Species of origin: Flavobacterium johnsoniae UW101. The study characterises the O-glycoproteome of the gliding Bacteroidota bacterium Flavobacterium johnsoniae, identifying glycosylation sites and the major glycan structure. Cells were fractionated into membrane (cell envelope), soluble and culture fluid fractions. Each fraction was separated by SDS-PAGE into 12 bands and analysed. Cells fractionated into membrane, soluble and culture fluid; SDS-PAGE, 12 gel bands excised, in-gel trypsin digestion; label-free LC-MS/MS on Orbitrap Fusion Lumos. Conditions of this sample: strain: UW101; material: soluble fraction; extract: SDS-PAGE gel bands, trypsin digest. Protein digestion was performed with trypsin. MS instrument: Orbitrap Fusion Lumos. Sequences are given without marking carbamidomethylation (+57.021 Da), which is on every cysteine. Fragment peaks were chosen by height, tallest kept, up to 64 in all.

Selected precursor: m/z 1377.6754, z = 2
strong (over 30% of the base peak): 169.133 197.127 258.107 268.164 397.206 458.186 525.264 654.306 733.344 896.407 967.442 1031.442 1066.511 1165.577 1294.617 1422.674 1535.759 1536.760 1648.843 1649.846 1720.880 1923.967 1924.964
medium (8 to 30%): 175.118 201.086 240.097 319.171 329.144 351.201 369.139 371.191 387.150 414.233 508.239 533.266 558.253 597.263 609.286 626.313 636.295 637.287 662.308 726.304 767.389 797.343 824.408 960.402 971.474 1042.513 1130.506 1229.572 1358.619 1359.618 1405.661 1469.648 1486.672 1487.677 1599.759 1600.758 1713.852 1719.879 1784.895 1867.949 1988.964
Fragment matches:
| m/z | ion |
|---|---|
| 654.306 | b6 |
| 397.206 | b4 |
| 1924.964 | y18-CH4SO iso1 |
| 169.133 | a2 |
| 967.442 | y9-CH4SO |
| 268.164 | b3 |
| 1536.760 | y14-CH4SO iso1 |
| 1066.511 | y10-CH4SO |
| 258.107 | int EQ |
| 1422.674 | y13-CH4SO |
| 197.127 | b2 |
| 1649.846 | y15-CH4SO iso1 |
| 525.264 | b5 |
| 1535.759 | y14-CH4SO |
| 1031.442 | y9 |
| 1294.617 | y12-CH4SO |
| 1923.967 | y18-CH4SO |
| 733.344 | y7-CH4SO |
| 896.407 | y8-CH4SO |
| 458.186 | int AEQE |
| 1720.880 | y16-CH4SO iso1 |
| 1165.577 | y11-CH4SO |
| 1648.843 | y15-CH4SO |
| 1130.506 | y10 |
| 767.389 | b7 |
| 1719.879 | y16-CH4SO |
| 797.343 | y7 |
| 329.144 | int AEQ |
| 533.266 | y5-CH4SO |
| 960.402 | y8 |
| 1042.513 | b10 |
| 508.239 | b5-NH3 |
| 1487.677 | y13 iso1 |
| 626.313 | a6 |
| 201.086 | int AE |
| 369.139 | int EQE-H2O |
| 1359.618 | y12 iso1 |
| 1229.572 | y11 |
| 636.295 | b6-H2O |
| 371.191 | int QEI |
| 240.097 | int EQ-H2O |
| 662.308 | y6-CH4SO |
| 1486.672 | y13 |
| 597.263 | y5 |
| 175.118 | y1 |
| 1358.619 | y12 |
| 824.408 | b8 |
| 971.474 | b9 |
| 387.150 | int EQE |
| 726.304 | y6 |
| 1599.759 | y14 |
| 1469.648 | y13-NH3 |
Candidate peptides:
1. PVAEQEIGFALLQEVVAYAETSM[+15.9949]SR: very high
Modifications: oxidation on M23 | Monoisotopic mass: 2753.3582 Da | Precursor error: -8.0 ppm | Backbone bonds with an ion: 20 of 24 | Protein: DNA helicase RecQ (Fjoh_0281, A5FNA4) | Residues: 355-379 | Measured neutral mass: 2753.336 Da | Order not shown by the fragments: P1-V2, T21-S24